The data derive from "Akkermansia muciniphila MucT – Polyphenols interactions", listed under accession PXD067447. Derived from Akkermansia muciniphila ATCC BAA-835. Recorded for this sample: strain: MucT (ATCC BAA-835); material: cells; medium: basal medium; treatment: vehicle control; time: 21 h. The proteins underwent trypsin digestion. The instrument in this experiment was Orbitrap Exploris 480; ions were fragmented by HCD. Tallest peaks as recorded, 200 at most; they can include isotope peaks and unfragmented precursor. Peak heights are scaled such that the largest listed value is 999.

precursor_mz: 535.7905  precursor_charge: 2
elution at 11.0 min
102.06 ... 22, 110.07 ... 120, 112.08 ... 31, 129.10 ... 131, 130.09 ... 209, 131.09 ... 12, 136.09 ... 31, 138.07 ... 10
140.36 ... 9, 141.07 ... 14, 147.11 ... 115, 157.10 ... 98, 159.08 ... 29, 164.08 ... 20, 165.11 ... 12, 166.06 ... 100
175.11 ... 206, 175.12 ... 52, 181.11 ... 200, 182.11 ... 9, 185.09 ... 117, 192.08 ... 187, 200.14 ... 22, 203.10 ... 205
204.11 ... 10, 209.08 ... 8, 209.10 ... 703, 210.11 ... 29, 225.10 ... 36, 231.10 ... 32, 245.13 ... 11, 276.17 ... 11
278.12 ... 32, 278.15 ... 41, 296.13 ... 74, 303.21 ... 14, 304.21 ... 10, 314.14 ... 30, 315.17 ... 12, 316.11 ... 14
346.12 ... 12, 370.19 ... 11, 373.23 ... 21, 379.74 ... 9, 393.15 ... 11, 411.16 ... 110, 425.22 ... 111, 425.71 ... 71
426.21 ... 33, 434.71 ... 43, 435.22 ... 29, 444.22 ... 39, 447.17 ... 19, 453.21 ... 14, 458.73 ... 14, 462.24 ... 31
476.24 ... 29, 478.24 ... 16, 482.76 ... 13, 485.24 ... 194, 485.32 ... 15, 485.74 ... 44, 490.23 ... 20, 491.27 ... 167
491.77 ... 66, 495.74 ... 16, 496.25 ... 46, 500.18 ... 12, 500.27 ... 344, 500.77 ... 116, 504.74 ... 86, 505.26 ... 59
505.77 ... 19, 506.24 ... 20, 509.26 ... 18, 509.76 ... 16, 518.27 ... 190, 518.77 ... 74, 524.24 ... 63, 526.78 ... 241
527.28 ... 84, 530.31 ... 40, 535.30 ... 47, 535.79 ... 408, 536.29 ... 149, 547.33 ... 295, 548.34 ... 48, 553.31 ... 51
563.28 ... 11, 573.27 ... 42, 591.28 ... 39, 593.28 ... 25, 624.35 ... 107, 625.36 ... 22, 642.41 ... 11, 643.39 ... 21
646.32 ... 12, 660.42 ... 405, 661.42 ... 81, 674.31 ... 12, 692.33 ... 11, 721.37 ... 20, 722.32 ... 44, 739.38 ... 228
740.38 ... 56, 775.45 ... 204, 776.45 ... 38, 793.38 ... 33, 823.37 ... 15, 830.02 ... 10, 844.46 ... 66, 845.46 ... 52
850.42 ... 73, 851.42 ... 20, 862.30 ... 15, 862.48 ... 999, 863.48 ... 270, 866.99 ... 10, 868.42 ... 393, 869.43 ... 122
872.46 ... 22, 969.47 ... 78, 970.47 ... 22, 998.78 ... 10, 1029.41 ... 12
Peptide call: AHSDIPFKR
How sure: almost certain
Next best: nothing close
PTMs: none
Formula: C48H75N15O13
Cleavages seen: 6 of 8
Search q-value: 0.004
Protein: Beta-ketoacyl-[acyl-carrier-protein] synthase III (fabH, B2UPJ0)
Organism: Akkermansia muciniphila
Specificity: one end was not made by the enzyme
Fragment matches:
ion	m/z
y7	862.48
b2	209.10
precursor^2	535.79
y5	660.42
y8^2	500.27
y4	547.33
y7 M+1	863.48
precursor-H2O^2	526.78
y6	775.45
a2	181.11
y8-H2O^2	491.27
precursor^2 M+1	536.29
Imm-H	110.07
y8^2 M+1	500.77
b4	411.16
precursor-H2O^2 M+1	527.28
y5 M+1	661.42
b3	296.13
y7-H2O	844.46
y8-H2O^2 M+1	491.77
b5	524.24
y7-H2O M+1	845.46
y4 M+1	548.34
a5	496.25
y4-NH3	530.31
y6 M+1	776.45
int(HS)	225.10
b3-H2O	278.12
b2 M+1	210.11
y5-NH3	643.39
int(PFK)	373.23
b5-H2O	506.24
y2	303.21
int(HSDI)	453.21
int(FK)	276.17
b4-H2O	393.15
int(PF)	245.13
a2 M+1	182.11